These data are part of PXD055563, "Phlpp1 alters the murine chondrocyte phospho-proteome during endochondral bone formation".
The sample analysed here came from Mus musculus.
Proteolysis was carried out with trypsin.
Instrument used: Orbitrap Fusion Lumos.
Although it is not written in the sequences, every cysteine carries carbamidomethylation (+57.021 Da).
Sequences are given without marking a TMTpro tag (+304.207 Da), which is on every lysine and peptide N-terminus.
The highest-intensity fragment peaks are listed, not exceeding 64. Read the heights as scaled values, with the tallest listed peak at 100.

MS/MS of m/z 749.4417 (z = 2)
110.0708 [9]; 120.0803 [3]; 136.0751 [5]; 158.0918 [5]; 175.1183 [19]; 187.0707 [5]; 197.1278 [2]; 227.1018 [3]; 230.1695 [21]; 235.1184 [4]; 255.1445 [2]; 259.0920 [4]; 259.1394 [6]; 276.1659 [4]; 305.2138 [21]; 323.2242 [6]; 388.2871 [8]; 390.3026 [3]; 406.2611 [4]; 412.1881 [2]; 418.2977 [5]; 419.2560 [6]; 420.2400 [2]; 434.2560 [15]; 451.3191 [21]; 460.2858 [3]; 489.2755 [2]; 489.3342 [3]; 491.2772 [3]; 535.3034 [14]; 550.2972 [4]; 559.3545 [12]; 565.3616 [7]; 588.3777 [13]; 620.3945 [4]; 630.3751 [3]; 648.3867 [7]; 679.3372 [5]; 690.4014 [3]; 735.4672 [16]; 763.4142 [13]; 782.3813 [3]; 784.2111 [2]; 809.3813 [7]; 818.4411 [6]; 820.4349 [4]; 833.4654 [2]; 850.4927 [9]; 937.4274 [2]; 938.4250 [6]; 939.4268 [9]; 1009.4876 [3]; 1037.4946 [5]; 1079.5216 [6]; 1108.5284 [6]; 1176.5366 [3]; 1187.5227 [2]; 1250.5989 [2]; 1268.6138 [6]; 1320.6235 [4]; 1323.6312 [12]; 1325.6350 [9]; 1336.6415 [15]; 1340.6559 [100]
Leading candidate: ETIN[+0.9840]GLNK (near certain)
Molecular formula: C53[13C]14H114N12[15N]4O21
Monoisotopic mass: 1496.8696 Da
Mass error: -0.5 ppm
Explained intensity: 27%
Peak identities: 305.2138 -> cleaved tag | 406.2611 -> a1 | 434.2560 -> b1 | 451.3191 -> y1 | 535.3034 -> b2 | 565.3616 -> y2 | 620.3945 -> a3 | 630.3751 -> b3-H2O | 648.3867 -> b3 | 735.4672 -> y4 | 763.4142 -> b4 | 820.4349 -> b5 | 833.4654 -> y5-NH3 | 850.4927 -> y5